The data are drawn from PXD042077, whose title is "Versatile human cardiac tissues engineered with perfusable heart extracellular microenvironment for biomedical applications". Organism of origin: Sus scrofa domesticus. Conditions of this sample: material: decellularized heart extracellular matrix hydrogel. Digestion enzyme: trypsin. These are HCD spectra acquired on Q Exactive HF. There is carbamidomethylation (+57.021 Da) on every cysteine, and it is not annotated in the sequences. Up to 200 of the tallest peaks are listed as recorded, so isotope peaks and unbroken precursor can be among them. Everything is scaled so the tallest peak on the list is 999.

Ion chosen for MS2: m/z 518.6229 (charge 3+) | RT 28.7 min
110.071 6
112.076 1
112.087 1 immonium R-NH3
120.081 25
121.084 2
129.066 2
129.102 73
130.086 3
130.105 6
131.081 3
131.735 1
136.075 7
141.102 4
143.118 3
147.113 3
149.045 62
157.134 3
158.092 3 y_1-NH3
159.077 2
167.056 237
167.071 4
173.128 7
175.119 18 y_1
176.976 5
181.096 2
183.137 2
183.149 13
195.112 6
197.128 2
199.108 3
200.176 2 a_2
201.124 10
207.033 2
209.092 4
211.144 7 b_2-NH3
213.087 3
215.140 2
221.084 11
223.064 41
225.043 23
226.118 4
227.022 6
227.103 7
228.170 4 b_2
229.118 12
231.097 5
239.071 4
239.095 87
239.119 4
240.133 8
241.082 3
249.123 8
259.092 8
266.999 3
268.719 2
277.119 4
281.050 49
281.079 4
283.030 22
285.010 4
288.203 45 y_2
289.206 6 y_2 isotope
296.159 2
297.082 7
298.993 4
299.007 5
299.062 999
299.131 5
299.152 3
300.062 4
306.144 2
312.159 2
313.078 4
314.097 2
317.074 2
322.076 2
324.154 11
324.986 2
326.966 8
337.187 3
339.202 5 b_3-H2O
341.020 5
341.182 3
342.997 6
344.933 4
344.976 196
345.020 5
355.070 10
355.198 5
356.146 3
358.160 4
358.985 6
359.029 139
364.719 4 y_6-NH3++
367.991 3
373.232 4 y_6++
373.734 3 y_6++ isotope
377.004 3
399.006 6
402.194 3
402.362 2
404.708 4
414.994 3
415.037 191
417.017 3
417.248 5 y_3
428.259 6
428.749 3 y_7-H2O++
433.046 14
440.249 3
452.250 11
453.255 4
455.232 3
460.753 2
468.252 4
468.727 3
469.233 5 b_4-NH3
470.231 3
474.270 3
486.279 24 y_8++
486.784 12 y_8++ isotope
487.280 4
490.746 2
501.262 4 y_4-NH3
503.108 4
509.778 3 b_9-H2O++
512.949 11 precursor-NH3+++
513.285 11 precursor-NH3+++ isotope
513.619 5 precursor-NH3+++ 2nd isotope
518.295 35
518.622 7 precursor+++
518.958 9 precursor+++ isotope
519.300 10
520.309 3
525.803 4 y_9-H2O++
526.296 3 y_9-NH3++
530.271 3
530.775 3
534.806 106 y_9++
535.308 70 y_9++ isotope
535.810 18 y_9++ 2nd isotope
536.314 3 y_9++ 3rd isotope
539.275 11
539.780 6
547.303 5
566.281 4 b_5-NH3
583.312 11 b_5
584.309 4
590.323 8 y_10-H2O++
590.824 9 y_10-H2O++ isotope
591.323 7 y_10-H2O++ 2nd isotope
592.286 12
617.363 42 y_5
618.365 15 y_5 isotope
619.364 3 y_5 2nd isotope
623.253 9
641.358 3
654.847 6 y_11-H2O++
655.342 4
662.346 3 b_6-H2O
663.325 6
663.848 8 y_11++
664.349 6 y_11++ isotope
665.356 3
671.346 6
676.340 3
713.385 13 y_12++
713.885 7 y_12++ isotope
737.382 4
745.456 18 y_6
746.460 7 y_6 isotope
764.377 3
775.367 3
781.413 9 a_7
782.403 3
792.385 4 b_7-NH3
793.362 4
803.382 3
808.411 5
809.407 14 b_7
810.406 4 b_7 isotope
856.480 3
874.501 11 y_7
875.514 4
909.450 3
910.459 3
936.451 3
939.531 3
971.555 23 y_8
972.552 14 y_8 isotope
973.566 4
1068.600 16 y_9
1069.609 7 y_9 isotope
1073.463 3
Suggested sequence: KVEEPPEKVTEIR
Probability: 90%
Other contenders: none found
PTMs: none; Share of listed intensity explained: 20%; Bonds covered: 10 of 12; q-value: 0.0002; Taxon: Sus scrofa; Stretches of unproven order: V9-T10